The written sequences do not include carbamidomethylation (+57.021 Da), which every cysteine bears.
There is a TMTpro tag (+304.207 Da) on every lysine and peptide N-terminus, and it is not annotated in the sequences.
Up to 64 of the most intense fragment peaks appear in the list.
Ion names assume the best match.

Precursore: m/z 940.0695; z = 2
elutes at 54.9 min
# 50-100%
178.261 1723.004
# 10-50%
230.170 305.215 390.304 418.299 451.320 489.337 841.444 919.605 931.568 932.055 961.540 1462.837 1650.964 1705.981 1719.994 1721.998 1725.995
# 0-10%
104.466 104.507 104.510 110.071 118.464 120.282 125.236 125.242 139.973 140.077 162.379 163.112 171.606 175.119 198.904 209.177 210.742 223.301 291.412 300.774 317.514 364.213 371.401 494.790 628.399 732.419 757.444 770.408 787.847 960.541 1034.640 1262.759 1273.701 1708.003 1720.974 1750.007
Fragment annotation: 175.119 is y1 | 305.215 is intact tag | 390.304 is a1 | 418.299 is b1 | 489.337 is b2 | 732.419 is b4 | 919.605 is y5 | 931.568 is precursor-17^2 | 960.541 is b6 | 1034.640 is y6
Call: LAENIDAQLKR, probability 99%
Elemental formula: C70[13C]14H145N19[15N]4O24; Precursor mass error: +3.2 ppm; Explained intensity: 23%; Bonds covered: 6 of 10; Measured neutral mass: 1878.124 Da; Order taken from the database: E3-N4, A7-K10

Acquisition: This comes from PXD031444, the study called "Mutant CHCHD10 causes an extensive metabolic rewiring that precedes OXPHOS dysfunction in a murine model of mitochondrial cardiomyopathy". Origin (species): Mus musculus. Sample details: material: heart. Proteolysis was carried out with trypsin. Precursors were fragmented using HCD; instrument: Orbitrap Fusion Lumos.